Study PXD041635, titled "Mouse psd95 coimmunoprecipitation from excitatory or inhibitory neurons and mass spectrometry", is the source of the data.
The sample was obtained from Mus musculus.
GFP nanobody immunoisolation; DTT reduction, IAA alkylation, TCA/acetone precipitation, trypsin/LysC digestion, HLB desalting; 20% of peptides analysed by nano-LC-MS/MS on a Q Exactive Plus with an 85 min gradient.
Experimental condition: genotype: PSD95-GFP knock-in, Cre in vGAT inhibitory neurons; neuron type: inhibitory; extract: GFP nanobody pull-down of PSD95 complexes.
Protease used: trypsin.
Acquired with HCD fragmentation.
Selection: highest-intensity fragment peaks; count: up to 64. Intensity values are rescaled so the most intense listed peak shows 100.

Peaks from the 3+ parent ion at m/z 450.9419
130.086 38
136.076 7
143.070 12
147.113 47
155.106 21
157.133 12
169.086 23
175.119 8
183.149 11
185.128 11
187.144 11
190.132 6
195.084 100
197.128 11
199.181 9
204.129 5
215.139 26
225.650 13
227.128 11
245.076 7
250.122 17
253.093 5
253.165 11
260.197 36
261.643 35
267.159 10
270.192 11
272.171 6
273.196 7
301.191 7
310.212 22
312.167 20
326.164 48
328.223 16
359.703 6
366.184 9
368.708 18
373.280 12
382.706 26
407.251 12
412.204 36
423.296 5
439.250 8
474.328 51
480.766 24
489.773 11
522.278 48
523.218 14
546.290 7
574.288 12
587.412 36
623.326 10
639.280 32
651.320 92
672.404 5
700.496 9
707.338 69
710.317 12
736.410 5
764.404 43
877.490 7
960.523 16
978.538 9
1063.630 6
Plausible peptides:
  LRHDEIITLLK, probability 99%
Calculated monoisotopic mass: 1349.8031 Da
Matched intensity: 58%
Backbone bonds with an ion: 9 of 10
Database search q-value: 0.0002
Residues the ladder does not order: L1-R2
Annotated peaks: b5 (651.320); y4 (474.328); b5²⁺ (326.164); b4 (522.278); y1 (147.113); b6 (764.404); y1-NH3 (130.086); y5 (587.412); y2 (260.197); b4²⁺ (261.643); b6²⁺ (382.706); internal IT (215.139); b8-H2O²⁺ (480.766); internal IIT-H2O (310.212); b8-H2O (960.523); internal IIT (328.223); y3 (373.280); b3 (407.251); internal IT-H2O (197.128); b2-NH3 (253.165); b8²⁺ (489.773); b2 (270.192); y3²⁺ (187.144); a5 (623.326); y6 (700.496); b8 (978.538); b7²⁺ (439.250); internal DE (245.076); b7 (877.490); a6 (736.410); internal HD (253.093); b3²⁺ (204.129)